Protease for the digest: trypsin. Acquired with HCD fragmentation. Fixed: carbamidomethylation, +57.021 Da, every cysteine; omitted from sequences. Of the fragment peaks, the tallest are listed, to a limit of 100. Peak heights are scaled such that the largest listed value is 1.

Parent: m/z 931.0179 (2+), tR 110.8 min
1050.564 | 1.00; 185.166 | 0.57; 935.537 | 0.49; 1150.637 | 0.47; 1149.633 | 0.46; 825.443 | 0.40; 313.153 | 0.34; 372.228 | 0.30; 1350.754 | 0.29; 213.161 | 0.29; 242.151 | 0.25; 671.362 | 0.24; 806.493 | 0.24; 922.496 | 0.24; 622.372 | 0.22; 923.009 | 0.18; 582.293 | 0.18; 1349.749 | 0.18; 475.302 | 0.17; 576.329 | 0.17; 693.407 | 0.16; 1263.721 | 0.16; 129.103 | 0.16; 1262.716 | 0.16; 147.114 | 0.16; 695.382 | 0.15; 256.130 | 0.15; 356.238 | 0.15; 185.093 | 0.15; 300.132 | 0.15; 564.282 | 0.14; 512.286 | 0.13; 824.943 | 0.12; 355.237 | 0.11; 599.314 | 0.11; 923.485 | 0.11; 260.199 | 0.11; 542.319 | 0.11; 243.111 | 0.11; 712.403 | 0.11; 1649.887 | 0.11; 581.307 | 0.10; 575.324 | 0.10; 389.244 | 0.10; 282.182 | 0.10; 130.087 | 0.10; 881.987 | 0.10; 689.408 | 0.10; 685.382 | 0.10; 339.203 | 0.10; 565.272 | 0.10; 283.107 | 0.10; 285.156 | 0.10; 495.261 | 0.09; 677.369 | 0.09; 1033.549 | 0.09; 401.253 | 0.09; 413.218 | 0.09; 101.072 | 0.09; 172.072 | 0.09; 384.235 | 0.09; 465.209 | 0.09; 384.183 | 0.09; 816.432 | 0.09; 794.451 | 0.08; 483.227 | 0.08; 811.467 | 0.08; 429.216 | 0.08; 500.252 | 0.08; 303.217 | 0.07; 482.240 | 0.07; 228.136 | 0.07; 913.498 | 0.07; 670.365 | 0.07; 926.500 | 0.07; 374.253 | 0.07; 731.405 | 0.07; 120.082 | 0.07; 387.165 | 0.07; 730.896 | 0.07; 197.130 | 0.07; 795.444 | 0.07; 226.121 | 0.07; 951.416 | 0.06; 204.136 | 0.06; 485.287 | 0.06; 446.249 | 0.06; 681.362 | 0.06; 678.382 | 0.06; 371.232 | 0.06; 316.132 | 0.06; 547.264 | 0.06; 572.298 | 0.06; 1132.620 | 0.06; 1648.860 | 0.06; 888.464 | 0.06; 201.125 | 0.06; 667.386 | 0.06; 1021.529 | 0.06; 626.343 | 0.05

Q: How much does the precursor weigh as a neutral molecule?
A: It is 1860.021 Da, since (m/z − 1.00728) × 2 gives that value.

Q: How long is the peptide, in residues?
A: Residue count: 17.

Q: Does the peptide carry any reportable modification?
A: Yes, deamidation on N9.

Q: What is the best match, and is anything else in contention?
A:
  VIGNQSLVN(deam)ELAFTARK, very strong

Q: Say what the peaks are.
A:
imm. Q	101.072
imm. F	120.082
y(1)-H2O	129.103
y(1)-NH3	130.087
y(1)	147.114
int(GN)	172.072
a(2)	185.166
int(SL)	201.125
b(2)	213.161
int(NQ)	243.111
int(IGN)	285.156
int(GNQ)	300.132
y(2)	303.217
y(3)	374.253
int(GNQS)	387.165
int(IGNQ)	413.218
y(4)	475.302
b(5)-NH3	495.261
b(5)	512.286
y(10)++	575.324
b(6)-H2O	581.307
b(6)-NH3	582.293
b(6)	599.314
y(5)	622.372
y(6)	693.407
b(7)-NH3	695.382
b(7)	712.403
y(13)-NH3++	730.896
b(8)-NH3	794.451
y(7)	806.493
b(8)	811.467
y(15)-NH3++	816.432
y(15)++	824.943
b(9)	926.500
y(8)	935.537
y(9)	1050.564
y(10)	1149.633
y(10) isotope	1150.637
y(11)	1262.716
y(11) isotope	1263.721
y(12)	1349.749
y(12) isotope	1350.754

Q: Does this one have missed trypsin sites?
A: 1 missed: after R16.

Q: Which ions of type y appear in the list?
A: y1, y2, y3, y4, y5, y6, y7, y8, y9, y10, y11, y12 and y15.

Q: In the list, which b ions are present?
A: b2, b5, b6, b7, b8 and b9.

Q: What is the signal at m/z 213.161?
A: The peak at m/z 213.161 belongs to b(2), i.e. the first 2 residues (VI), charge 1+.